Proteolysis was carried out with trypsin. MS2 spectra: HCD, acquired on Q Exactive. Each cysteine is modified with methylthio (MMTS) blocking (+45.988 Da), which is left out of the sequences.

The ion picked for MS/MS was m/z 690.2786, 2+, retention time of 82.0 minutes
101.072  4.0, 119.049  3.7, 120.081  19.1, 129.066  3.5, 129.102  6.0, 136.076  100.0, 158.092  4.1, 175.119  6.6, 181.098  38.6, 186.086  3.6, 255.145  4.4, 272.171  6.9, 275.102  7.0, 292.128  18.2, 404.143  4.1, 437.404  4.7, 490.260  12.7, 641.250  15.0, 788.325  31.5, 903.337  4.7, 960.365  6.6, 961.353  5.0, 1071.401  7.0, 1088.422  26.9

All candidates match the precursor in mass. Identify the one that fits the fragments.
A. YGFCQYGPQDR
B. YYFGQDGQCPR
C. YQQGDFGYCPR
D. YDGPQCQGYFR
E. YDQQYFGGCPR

Option C.

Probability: 0.99
Peak identities: y1 +R (175.119) | y2 +P (272.171) | y5 +GYC (641.250) | y6 +F (788.325) | y7 +D (903.337) | y8 +G (960.365) | y9 +Q (1088.422) | b2 +YQ (292.128) | y1-NH3 (158.092) | y2-NH3 (255.145) | y3-NH3 (404.143) | y9-NH3 (1071.401) | b2-NH3 (275.102) | internal-QG (186.086) | immonium Q (101.072) | immonium F (120.081) | immonium Y (136.076)